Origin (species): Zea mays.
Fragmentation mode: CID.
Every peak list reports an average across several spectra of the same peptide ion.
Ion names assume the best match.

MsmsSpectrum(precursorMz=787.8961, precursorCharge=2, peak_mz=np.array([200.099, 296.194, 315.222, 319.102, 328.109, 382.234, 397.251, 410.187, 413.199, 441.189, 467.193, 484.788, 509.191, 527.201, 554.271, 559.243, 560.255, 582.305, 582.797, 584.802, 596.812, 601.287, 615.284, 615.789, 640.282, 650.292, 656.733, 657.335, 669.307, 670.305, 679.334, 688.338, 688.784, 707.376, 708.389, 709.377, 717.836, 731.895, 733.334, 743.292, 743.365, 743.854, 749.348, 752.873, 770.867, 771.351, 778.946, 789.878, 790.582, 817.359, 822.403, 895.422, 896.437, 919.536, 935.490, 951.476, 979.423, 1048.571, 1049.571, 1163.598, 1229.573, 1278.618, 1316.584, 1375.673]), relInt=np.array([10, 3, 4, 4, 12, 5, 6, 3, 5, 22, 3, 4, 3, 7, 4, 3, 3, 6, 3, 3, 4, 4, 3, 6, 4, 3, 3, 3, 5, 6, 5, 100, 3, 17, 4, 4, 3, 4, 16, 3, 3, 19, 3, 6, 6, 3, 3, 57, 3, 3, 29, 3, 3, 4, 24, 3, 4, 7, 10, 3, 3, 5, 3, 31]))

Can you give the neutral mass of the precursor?
1573.778 Da. Working: subtract the proton mass 1.00728 from the m/z, then multiply by 2.

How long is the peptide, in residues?
Residues: 13.

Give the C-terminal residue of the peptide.
That is lysine (K).

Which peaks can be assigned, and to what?
397.251: y3+, 707.376: y5+, 822.403: y6+, 935.490: y7+, 1048.571: y8+, 1163.598: y9+, 582.305: y9++, 1278.618: y10+, 1375.673: y11+, 688.338: y11++, 200.099: b2+, 527.201: b5+, 640.282: b6+, 679.334: y11-H2O++, 743.365: y12-H2O++, 743.854: y12-NH3++, 509.191: b5-H2O+, 328.109: internal-PDD, 441.189: internal-PDDL, 554.271: internal-PDDLI, 669.307: internal-PDDLID, 582.797: y9++ iso1, 708.389: y5+ iso1

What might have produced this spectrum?
  AQPDDLIDFYHLK [very high, 99%]

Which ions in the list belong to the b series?
b2, b5 and b6.

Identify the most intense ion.
m/z 688.338 = y11++; the last 11 residues (PDDLIDFYHLK), charge 2+.

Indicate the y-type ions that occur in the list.
y3, y5, y6, y7, y8, y9, y10 and y11.